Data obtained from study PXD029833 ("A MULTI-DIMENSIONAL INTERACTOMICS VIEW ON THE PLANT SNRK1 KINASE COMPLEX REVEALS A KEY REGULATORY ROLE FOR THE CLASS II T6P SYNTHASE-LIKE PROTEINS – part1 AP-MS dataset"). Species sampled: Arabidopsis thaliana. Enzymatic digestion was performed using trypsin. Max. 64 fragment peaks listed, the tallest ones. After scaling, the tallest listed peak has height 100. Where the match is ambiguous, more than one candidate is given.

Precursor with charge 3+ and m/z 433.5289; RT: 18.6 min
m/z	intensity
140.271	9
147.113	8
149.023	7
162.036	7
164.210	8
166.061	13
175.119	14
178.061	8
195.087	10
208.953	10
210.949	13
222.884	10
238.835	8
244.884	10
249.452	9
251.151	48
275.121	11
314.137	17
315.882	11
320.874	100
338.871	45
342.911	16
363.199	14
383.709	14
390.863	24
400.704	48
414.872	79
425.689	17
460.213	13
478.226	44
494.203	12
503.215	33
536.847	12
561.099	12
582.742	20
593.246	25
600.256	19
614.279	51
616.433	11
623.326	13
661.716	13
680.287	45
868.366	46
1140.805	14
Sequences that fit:
#1 VGHHSTSDDSTR | high, 99%
Formula: C50H79N19O22
Intensity explained: 24%
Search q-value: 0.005
Neutral mass: 1297.565 Da
Stretches of unproven order: G2-H3, S5-T6, S7-D8, S10-T11
Interpreted peaks:
140.271	9	?
147.113	8	?
149.023	7	?
162.036	7	?
164.210	8	?
166.061	13	?
175.119	14	y_1
178.061	8	?
195.087	10	?
208.953	10	?
210.949	13	?
222.884	10	?
238.835	8	?
244.884	10	?
249.452	9	?
251.151	48	?
275.121	11	?
314.137	17	?
315.882	11	?
320.874	100	?
338.871	45	?
342.911	16	?
363.199	14	y_3
383.709	14	?
390.863	24	?
400.704	48	?
414.872	79	?
425.689	17	?
460.213	13	y_4-H2O
478.226	44	y_4
494.203	12	?
503.215	33	y_9²⁺
536.847	12	?
561.099	12	?
582.742	20	?
593.246	25	?
600.256	19	y_11²⁺
614.279	51	?
616.433	11	?
623.326	13	?
661.716	13	?
680.287	45	y_6
868.366	46	y_8
1140.805	14	?